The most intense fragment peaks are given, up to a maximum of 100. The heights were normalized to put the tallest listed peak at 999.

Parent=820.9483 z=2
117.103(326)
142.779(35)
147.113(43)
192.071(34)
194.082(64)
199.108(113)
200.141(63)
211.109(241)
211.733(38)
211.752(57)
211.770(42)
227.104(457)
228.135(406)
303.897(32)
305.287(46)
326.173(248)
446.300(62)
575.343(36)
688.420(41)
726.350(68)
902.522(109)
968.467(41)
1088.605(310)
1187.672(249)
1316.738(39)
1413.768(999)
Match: VQPEVWDVLESVIK (0.99)
Modifications: none
Monoisotopic mass: 1639.8821 Da
Share of listed intensity explained: 82%
Bonds covered: 8 of 13
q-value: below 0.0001
Species: Bacillus subtilis
Measured neutral mass: 1639.882 Da
Residues the ladder does not order: V1-Q2, P3-E4, D7-V8, S11-I13
Interpreted peaks: y1 at 147.11 | int. PE-CO at 199.11 | a2 at 200.14 | b2-NH3 at 211.11 | int. PE at 227.10 | b2 at 228.14 | int. PEV at 326.17 | y4 at 446.30 | y5 at 575.34 | y6 at 688.42 | int. PEVWDV at 726.35 | y8 at 902.52 | y9 at 1088.61 | y10 at 1187.67 | y12 at 1413.77

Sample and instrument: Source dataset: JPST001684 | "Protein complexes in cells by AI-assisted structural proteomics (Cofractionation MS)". Sample from Bacillus subtilis subsp. subtilis str. 168. Enzymatic digestion was performed using trypsin. The measurements were made on Q Exactive.